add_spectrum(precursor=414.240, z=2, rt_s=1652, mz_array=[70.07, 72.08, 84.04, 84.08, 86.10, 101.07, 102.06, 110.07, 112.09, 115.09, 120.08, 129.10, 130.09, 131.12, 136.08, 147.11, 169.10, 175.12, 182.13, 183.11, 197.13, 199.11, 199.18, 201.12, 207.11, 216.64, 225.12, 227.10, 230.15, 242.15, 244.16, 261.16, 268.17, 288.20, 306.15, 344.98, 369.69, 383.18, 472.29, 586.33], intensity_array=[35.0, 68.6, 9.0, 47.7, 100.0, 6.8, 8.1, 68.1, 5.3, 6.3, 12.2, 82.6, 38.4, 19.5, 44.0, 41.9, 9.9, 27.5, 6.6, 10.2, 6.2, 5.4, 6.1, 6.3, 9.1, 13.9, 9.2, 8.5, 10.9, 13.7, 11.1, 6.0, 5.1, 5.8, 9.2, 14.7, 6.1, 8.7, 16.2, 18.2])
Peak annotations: 86.10 (L/I immonium); 70.07 (P immonium); 175.12 (y1); 586.33 (y5); 472.29 (y4); 242.15 (b2); 225.12 (b2-NH3); 84.04 (Q-NH3 immonium); 101.07 (Q immonium); 288.20 (y2); 112.09 (R-NH3 immonium)
Best match: IQNPSLR
Confidence: high, 90%
Calculated monoisotopic mass: 826.4661 Da
Intensity explained: 29%
Cleavages seen: 4 of 6
Protein: Ankyrin repeat domain-containing protein 40 (Ankrd40, Q5SUE8)
Position in protein: 262-268

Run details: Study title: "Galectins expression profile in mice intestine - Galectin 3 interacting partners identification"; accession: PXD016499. The sample was prepared from Mus musculus. Experimental condition: strain: C57BL/6; material: jejunum enterocytes. Cleavage enzyme: trypsin. Ion dissociation was performed by HCD.